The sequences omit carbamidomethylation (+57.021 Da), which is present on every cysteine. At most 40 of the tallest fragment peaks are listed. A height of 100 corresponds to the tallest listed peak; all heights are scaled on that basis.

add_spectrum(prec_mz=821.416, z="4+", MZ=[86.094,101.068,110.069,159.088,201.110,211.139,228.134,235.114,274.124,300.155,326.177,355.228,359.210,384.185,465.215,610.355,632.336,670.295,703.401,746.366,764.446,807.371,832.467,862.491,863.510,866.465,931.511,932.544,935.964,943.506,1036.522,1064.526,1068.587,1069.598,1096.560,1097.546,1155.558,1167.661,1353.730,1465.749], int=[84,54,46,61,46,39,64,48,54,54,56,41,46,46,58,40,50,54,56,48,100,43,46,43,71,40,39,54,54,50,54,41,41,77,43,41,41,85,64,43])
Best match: LNLSSNQITELSLCIDQWVHVETLNLSR
Probability correct: 0.90
Monoisotopic mass: 3281.6714 Da
Explained intensity: 25%
Cleavages seen: 7 of 27
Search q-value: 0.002
Protein: Protein flightless-1 homolog (FLII, Q13045)
Position in protein: 251-278
Species: Homo sapiens
Annotated peaks:
imm(L/I) 86.09
imm(H) 110.07
b2 228.13
y6 703.40
y7 832.47
y8 931.51
y9 1068.59
y10 1167.66
y11 1353.73

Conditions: Sample from Homo sapiens. Deep one-shot shotgun proteome profiling of an adult human dermal fibroblast cell line using a two-meter monolithic silica C18 capillary column without prefractionation. Triplicate measurements were merged to build a customised protein database for a project on iPS cells. The proteins were cleaved with trypsin. Instrument of acquisition: TripleTOF 5600.